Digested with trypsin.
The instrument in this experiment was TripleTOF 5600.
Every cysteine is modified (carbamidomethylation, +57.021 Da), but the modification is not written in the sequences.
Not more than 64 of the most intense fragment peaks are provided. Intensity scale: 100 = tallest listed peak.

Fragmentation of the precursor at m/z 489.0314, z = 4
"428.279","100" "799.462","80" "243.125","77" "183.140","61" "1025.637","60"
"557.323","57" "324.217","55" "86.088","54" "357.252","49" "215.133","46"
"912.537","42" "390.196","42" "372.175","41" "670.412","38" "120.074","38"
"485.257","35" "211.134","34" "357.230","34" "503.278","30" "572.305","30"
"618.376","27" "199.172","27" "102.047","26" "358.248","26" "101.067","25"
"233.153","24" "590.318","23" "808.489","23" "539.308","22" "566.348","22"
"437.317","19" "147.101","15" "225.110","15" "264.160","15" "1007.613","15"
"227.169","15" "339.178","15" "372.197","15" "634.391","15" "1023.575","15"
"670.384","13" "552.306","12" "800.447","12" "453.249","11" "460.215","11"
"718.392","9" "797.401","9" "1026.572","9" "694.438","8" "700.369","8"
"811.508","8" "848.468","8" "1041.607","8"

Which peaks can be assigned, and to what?
mz,ion
357.252,y3
428.279,y4
557.323,y5
670.412,y6
799.462,y7
912.537,y8
1025.637,y9
618.376,y11++
390.196,b3
503.278,b4
590.318,b5
1041.607,b9
1007.613,y9-H2O
372.197,b3-H2O
572.305,b5-H2O
700.369,b6-H2O
1023.575,b9-H2O
372.175,internal ELE
485.257,internal LELE

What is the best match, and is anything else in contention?
EIFLSQPILLELEAPLK (secure, 99%)

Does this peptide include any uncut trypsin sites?
Missed cleavages: none.

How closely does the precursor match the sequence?
The mass error is -13.8 ppm, as the calculated m/z is 489.0381.

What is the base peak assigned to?
You are looking at y4 at m/z 428.279, which corresponds to the last 4 residues (APLK), charge 1+.